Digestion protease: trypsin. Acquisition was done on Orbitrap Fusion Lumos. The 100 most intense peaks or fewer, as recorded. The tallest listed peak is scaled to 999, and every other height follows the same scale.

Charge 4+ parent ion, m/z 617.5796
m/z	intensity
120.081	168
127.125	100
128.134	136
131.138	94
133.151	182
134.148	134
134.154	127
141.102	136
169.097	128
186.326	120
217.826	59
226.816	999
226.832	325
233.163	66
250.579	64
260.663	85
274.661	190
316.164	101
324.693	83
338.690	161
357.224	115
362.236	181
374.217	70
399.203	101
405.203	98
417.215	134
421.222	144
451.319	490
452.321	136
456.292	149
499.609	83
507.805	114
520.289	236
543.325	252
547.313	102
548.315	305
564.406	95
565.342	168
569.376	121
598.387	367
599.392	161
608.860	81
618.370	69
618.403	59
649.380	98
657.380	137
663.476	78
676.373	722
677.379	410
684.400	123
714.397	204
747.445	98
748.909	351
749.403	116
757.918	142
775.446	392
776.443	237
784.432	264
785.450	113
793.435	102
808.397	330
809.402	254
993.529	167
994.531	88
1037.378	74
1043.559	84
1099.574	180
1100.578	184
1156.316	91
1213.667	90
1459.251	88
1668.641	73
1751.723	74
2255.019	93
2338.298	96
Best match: (tmtpro)-GWQVPAFTLGGEATDIVVM(ox)R
Assignment confidence: fairly confident, 90%
Modified residues: a TMTpro tag on the N-terminus and oxidation on M19; Monoisotopic mass: 2466.2902 Da; Precursor error: -0.4 ppm; Explained intensity: 38%; Bonds covered: 6 of 19; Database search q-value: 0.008
Fragment ions: {"676.373": "b3", "677.379": "b3 M+1", "775.446": "b4", "548.315": "b2", "776.443": "b4 M+1", "520.289": "y4", "1100.578": "y11-64 M+1", "133.151": "reporter", "362.236": "b1", "1099.574": "y11-64", "120.081": "imm F", "456.292": "y4-64", "421.222": "y3", "128.134": "reporter", "417.215": "internal PAFT", "134.148": "reporter", "134.154": "reporter", "684.400": "y6-64", "569.376": "y5-64", "357.224": "y3-64", "785.450": "y7-64", "316.164": "internal PAF", "127.125": "reporter", "747.445": "a4", "131.138": "reporter"}